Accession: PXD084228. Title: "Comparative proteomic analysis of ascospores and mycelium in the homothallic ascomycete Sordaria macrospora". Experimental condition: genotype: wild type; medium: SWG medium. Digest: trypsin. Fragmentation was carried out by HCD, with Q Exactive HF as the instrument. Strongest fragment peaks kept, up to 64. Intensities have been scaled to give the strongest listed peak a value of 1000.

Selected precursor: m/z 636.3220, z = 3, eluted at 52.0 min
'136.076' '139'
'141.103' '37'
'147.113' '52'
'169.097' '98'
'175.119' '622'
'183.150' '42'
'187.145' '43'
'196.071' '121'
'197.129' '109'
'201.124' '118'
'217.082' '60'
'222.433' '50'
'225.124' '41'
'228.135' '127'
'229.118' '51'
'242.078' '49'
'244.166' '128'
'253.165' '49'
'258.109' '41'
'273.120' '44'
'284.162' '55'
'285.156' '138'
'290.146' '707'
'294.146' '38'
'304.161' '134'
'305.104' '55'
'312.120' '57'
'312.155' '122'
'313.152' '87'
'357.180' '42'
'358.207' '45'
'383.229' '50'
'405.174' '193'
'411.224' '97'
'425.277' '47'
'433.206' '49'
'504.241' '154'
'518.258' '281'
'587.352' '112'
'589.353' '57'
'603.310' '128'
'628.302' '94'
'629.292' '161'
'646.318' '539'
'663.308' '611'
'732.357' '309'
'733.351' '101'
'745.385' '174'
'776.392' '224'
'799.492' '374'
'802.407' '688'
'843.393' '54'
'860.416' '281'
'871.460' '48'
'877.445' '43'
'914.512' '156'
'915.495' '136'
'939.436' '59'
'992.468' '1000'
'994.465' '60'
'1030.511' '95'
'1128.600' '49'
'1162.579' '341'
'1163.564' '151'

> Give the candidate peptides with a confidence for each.
IRDYDLTDLGVQLDDR
How sure: 99%
Other contenders: n/a

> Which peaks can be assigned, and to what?
immonium Y 136.076
y1 175.119
DL-CO internal 201.124
TD internal 217.082
VQ internal 228.135
DL internal 229.118
b2-NH3 253.165
y2-NH3 273.120
GVQ internal 285.156
y2 290.146
QLD internal 357.180
y3 405.174
y4 518.258
y5-H2O 628.302
y5-NH3 629.292
y5 646.318
b5 663.308
y6 745.385
b6 776.392
y7 802.407
b7-NH3 860.416
b7 877.445
y8 915.495
b8 992.468
y9 1030.511
b10 1162.579

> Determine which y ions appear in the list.
y1, y2, y3, y4, y5, y6, y7, y8 and y9.